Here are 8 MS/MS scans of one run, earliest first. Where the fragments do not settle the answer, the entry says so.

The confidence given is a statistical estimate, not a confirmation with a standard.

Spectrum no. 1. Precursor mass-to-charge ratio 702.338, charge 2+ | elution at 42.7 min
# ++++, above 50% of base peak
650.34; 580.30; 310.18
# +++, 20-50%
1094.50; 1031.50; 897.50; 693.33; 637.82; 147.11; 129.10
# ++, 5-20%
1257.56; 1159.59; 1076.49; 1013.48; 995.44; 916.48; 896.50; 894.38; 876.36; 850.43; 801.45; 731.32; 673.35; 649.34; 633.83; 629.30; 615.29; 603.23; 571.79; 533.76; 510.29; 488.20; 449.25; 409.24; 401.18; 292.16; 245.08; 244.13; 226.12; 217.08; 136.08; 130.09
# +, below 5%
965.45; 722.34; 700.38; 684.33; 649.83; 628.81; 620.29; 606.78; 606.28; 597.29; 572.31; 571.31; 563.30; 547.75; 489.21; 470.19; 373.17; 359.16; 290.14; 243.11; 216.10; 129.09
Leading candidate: no reliable match

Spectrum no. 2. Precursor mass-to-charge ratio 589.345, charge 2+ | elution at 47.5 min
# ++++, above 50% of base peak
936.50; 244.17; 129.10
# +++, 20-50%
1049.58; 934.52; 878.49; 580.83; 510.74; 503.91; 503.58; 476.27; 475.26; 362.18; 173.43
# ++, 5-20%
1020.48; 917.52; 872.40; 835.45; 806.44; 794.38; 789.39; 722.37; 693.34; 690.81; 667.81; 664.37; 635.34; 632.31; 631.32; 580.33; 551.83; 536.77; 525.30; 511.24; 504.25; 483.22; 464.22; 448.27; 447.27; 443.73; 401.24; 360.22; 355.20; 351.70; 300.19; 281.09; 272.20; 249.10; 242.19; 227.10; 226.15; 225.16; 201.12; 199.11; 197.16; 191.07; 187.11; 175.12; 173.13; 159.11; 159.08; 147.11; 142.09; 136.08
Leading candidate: KITIYK[+58.0055]EPK
Match probability: 70%
Alternative assignments: other [30%]
Matched peaks:
m/z 129.10: y(1)-H2O
m/z 136.08: imm. Y
m/z 147.11: y(1)
m/z 225.16: b(2)-NH3
m/z 226.15: y(2)-H2O
m/z 242.19: b(2)
m/z 244.17: y(2)
m/z 355.20: y(3)-H2O
m/z 525.30: y(8)^2
m/z 580.83: precursor-NH3^2
m/z 722.37: y(5)
m/z 835.45: y(6)
m/z 934.52: b(7)
m/z 936.50: y(7)
m/z 1049.58: y(8)

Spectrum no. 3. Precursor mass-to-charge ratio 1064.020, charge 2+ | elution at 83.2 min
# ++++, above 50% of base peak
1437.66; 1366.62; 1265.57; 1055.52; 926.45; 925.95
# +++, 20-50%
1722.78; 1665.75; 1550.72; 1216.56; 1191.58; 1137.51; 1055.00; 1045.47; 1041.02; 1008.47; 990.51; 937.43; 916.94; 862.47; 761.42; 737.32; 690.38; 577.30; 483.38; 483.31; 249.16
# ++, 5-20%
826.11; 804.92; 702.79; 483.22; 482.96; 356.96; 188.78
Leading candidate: IYKGDIATQEATVS[+27.9949]GNFER
Match probability: 80%
Alternative assignments: other [20%]
Matched peaks:
m/z 249.16: a(2)
m/z 577.30: b(5)
m/z 690.38: b(6)
m/z 737.32: y(6)
m/z 761.42: b(7)
m/z 862.47: b(8)
m/z 916.94: y(17)-H2O^2
m/z 925.95: y(17)^2
m/z 926.45: y(17)^2 13C
m/z 937.43: y(8)
m/z 990.51: b(9)
m/z 1008.47: y(9)
m/z 1055.00: precursor-H2O^2
m/z 1055.52: precursor-NH3^2
m/z 1137.51: y(10)
m/z 1265.57: y(11)
m/z 1366.62: y(12)
m/z 1437.66: y(13)
m/z 1550.72: y(14)
m/z 1665.75: y(15)
m/z 1722.78: y(16)

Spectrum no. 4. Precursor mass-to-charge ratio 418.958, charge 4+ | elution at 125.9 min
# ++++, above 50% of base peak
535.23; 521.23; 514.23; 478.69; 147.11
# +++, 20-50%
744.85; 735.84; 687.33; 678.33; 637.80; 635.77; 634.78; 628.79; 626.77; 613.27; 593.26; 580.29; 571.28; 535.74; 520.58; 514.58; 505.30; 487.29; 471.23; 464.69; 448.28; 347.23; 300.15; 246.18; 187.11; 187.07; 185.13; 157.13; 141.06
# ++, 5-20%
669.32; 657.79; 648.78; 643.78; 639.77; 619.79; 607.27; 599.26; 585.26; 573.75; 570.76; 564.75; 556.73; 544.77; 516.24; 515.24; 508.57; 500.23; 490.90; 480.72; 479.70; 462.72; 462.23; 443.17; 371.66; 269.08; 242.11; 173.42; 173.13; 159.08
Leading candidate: LADVDAFLGEVGTTVK and a calcium ion in place of two protons (+37.947 Da), position not fixed by the fragments
Match probability: 90%
Matched peaks:
m/z 147.11: y(1)
m/z 157.13: a(2)
m/z 185.13: b(2)
m/z 246.18: y(2)
m/z 300.15: b(3)
m/z 347.23: y(3)
m/z 448.28: y(4)
m/z 462.23: y(9)-H2O^2
m/z 462.72: y(9)-NH3^2
m/z 471.23: y(9)^2
m/z 487.29: y(5)-H2O
m/z 505.30: y(5)
m/z 544.77: y(10)^2
m/z 571.28: y(11)-H2O^2
m/z 580.29: y(11)^2
m/z 628.79: y(12)-H2O^2
m/z 637.80: y(12)^2
m/z 678.33: y(13)-H2O^2
m/z 687.33: y(13)^2
m/z 735.84: y(14)-H2O^2
m/z 744.85: y(14)^2

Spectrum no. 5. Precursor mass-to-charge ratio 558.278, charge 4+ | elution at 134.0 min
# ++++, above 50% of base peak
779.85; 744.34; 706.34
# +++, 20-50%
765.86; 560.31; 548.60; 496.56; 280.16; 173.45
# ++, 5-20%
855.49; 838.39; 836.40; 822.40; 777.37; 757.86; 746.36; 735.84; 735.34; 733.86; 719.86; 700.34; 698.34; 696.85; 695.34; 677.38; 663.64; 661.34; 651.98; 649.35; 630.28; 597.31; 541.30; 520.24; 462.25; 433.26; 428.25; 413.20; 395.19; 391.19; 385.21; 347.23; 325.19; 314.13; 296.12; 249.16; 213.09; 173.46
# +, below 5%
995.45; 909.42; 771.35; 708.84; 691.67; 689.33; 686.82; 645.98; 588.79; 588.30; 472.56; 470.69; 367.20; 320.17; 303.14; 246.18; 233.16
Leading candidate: unidentified

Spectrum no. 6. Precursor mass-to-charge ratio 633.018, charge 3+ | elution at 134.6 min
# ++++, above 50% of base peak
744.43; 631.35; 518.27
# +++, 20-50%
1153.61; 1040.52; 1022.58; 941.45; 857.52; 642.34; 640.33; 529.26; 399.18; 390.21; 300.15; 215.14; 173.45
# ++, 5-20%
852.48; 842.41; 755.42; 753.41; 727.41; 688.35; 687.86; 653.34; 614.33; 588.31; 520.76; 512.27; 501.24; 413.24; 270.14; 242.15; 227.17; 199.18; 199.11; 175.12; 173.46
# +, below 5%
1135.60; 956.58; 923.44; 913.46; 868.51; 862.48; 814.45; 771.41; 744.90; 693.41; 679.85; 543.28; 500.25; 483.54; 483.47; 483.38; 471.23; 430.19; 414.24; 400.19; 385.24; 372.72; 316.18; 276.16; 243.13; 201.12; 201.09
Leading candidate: [+27.9949]-VAAELKDGEVLLLQNTR
Match probability: 85%
Alternative assignments: other [15%]
Calculated monoisotopic mass: 1896.0316 Da
Matched peaks:
m/z 175.12: y(1)
m/z 199.11: b(2)
m/z 199.18: internal LL-CO
m/z 201.09: internal AE
m/z 215.14: internal EL-CO
m/z 227.17: internal LL
m/z 242.15: a(3)
m/z 243.13: internal EL
m/z 270.14: b(3)
m/z 276.16: y(2)
m/z 316.18: y(5)^2
m/z 372.72: y(6)^2
m/z 390.21: y(3)
m/z 399.18: b(4)
m/z 414.24: internal LKDG
m/z 430.19: internal KDGE
m/z 471.23: b(9)^2
m/z 500.25: y(4)-H2O
m/z 501.24: y(4)-NH3
m/z 512.27: b(5)
m/z 518.27: y(4)
m/z 520.76: b(10)^2
m/z 614.33: y(5)-NH3
m/z 631.35: y(5)
m/z 727.41: y(6)-NH3
m/z 744.43: y(6)
m/z 814.45: y(14)^2
m/z 857.52: y(7)
m/z 913.46: a(9)
m/z 923.44: b(9)-H2O
m/z 941.45: b(9)
m/z 956.58: y(8)
m/z 1040.52: b(10)
m/z 1135.60: b(11)-H2O
m/z 1153.61: b(11)

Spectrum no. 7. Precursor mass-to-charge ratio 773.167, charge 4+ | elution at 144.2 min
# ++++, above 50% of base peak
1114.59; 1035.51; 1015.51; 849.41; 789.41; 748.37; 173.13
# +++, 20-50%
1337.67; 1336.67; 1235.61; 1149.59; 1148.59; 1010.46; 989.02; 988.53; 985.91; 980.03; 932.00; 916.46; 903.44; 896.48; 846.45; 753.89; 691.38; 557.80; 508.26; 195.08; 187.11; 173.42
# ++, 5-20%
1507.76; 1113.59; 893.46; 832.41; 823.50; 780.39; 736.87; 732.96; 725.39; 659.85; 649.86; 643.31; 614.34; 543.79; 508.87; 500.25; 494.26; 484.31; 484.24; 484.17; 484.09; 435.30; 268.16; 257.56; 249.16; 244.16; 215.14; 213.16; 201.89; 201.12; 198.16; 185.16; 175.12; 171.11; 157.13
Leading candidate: SLGSNNKTNVVLATLAGLTSLK[+58.0055]TPEEFAR
Match probability: 75%
Alternative assignments: other [25%]
Matched peaks:
m/z 171.11: internal LG
m/z 173.13: a(2)
m/z 175.12: y(1)
m/z 185.16: internal VL-CO
m/z 201.12: b(2)
m/z 213.16: internal VL
m/z 215.14: internal TL
m/z 508.26: b(10)^2
m/z 557.80: b(11)^2
m/z 614.34: b(12)^2
m/z 649.86: b(13)^2
m/z 691.38: b(14)-H2O^2
m/z 725.39: y(12)^2
m/z 748.37: y(6)
m/z 753.89: y(13)^2
m/z 780.39: y(14)-H2O^2
m/z 789.41: y(14)^2
m/z 849.41: y(7)
m/z 896.48: y(16)^2
m/z 932.00: y(17)^2
m/z 980.03: y(18)-NH3^2
m/z 988.53: y(18)^2
m/z 1015.51: b(10)
m/z 1035.51: y(8)
m/z 1114.59: b(11)
m/z 1148.59: y(9)
m/z 1149.59: y(9) 13C
m/z 1235.61: y(10)
m/z 1336.67: y(11)
m/z 1337.67: y(11) 13C

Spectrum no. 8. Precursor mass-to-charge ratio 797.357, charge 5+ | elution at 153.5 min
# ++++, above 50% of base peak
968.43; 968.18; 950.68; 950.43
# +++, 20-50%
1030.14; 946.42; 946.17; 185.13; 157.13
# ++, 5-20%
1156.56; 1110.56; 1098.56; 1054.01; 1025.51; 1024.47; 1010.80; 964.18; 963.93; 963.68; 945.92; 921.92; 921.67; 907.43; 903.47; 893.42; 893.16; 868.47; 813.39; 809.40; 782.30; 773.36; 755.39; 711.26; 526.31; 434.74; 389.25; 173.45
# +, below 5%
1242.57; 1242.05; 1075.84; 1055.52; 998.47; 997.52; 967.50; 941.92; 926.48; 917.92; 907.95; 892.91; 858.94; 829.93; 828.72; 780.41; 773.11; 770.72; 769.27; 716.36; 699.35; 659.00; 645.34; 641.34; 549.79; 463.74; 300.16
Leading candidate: not identified

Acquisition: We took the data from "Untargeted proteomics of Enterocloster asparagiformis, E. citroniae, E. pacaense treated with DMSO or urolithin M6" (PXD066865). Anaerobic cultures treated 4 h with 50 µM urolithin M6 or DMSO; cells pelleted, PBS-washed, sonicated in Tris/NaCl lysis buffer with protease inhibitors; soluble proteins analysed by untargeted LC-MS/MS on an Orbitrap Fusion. Sample conditions: material: cell lysate; treatment: vehicle (DMSO); time: 4 h. Digest: trypsin. Acquisition instrument: Orbitrap Fusion.